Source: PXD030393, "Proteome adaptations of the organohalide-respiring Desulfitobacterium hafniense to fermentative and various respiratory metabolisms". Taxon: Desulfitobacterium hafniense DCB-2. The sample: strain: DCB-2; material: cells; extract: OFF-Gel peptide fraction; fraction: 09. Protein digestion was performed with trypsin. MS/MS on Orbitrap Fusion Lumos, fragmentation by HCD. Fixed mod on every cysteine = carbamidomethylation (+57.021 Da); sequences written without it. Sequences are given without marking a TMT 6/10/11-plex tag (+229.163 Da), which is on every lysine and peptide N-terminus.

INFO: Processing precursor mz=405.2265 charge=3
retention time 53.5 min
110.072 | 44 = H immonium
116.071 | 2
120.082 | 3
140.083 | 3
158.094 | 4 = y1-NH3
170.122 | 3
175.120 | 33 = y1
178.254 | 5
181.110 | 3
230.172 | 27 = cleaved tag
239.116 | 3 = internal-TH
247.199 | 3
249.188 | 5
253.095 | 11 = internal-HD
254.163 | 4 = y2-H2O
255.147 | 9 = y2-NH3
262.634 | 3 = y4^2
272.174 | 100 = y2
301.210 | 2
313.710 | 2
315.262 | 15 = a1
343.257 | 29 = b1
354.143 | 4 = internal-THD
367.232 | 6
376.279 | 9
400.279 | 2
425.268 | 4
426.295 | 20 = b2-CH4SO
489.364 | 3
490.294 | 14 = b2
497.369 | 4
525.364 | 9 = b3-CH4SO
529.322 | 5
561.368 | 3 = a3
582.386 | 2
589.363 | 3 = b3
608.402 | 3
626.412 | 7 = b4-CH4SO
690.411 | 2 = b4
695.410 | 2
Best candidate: IM(ox)VTHDPR, 0.99
PTMs: oxidation on M2
Precursor mass error: +7.3 ppm
Peptide ends: one end was not made by the enzyme